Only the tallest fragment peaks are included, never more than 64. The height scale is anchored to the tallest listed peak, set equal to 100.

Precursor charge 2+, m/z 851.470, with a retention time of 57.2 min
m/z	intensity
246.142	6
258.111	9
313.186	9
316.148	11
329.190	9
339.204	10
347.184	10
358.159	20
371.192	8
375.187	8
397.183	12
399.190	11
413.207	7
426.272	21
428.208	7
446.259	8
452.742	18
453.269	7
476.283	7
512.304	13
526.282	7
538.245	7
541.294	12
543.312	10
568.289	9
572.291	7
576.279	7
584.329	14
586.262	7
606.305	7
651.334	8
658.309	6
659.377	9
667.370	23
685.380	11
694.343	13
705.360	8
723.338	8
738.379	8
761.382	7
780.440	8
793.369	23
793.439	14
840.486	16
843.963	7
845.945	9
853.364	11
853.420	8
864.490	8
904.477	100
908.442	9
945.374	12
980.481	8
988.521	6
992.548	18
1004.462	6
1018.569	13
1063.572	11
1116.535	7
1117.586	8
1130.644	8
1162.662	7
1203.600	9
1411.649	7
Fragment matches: internal LDE (358.159), y8 2+ (452.742), internal ELLP (453.269), y5-CH4SO (543.312), b5 (572.291), b6-H2O (667.370), b6 (685.380), y6 (694.343), b7-H2O (780.440), y8 (904.477), y10 (1130.644)
Possible sequences:
1) TILDELLPISIEM(ox)AK, probability 65%
Neutral mass: 1700.925 Da

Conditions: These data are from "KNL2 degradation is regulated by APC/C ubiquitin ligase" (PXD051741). The sample under study is from Arabidopsis thaliana. The protease here was trypsin. Acquisition instrument: maXis.